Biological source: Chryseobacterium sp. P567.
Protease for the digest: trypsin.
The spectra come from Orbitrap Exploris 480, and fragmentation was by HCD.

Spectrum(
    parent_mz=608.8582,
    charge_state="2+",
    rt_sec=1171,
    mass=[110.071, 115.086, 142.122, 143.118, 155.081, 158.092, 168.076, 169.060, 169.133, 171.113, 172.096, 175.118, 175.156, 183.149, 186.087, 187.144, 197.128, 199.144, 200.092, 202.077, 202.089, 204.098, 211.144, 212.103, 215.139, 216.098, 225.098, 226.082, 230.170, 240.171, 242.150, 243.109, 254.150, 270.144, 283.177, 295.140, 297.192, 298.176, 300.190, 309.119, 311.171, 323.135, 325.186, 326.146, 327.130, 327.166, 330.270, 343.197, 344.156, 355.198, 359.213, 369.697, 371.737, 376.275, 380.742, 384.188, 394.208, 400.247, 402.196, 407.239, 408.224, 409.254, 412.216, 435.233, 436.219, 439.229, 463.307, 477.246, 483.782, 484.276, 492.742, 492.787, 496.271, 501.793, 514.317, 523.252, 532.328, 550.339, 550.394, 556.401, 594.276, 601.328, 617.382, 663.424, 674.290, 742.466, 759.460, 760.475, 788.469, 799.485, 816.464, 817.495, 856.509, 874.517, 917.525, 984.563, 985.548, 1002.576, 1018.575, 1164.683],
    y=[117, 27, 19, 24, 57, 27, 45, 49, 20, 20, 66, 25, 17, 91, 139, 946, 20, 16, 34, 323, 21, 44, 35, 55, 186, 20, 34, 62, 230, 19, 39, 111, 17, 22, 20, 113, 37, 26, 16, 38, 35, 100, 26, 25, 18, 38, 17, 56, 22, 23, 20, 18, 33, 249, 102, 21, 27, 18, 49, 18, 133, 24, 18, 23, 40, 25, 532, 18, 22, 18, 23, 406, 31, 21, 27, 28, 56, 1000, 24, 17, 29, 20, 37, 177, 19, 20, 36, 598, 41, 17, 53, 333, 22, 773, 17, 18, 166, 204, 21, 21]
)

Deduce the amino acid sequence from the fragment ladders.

The precursor at m/z 608.8582, charge 2+, has a neutral mass of 1215.702 Da.

Here is the y series, read from the C-terminus and starting from water plus a proton (19.018):
y1 376.275: +357.257 = K(+229.16)
y2 463.307: +87.032 = S
y3 550.339: +87.032 = S
y4 663.424: +113.085 = L/I
y5 760.475: +97.051 = P
y6 817.495: +57.020 = G
y7 874.517: +57.022 = G
y8 1002.576: +128.059 = Q
Taking the last y ion from MH+ leaves 214.13 = a mass that would fit L/I + T

Beginning at a proton (1.007), read the b ions from the N-terminus:
b2 215.139: +214.132 = a mass that would fit L/I + T
b3 343.197: +128.058 = Q

So far the sequence reads (214.132 Da)QGGPLSSK[TMT6plex], with masses in place of the unread parts. L is written for L/I.

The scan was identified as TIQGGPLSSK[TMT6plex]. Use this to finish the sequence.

The gap of 214.132 is TI, calculated 214.132.
Its calculated mass is 1215.703 Da, and the precursor gives 1215.702.

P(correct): 99%
Matched peaks: internal-GP at 155.081 | internal-QG-CO at 158.092 | internal-PL-CO at 183.149 | internal-QG at 186.087 | a2 at 187.144 | b2-H2O at 197.128 | internal-PL at 211.144 | internal-GGP at 212.103 | b2 at 215.139 | cleaved tag at 230.170 | internal-IQ at 242.150 | internal-QGG at 243.109 | internal-PLS at 298.176 | b3-H2O at 325.186 | b3 at 343.197 | internal-GPLS at 355.198 | y5-H2O^2+ at 371.737 | y1 at 376.275 | y5^2+ at 380.742 | y6-H2O^2+ at 400.247 | y6^2+ at 409.254 | b5-H2O at 439.229 | y2 at 463.307 | y8-H2O^2+ at 492.787 | y8^2+ at 501.793 | y3-H2O at 532.328 | y3 at 550.339 | y4 at 663.424 | y5-H2O at 742.466 | y5 at 760.475 | y6-H2O at 799.485 | y6 at 817.495 | y7-H2O at 856.509 | y7 at 874.517 | y8-H2O at 984.563 | y8-NH3 at 985.548 | y8 at 1002.576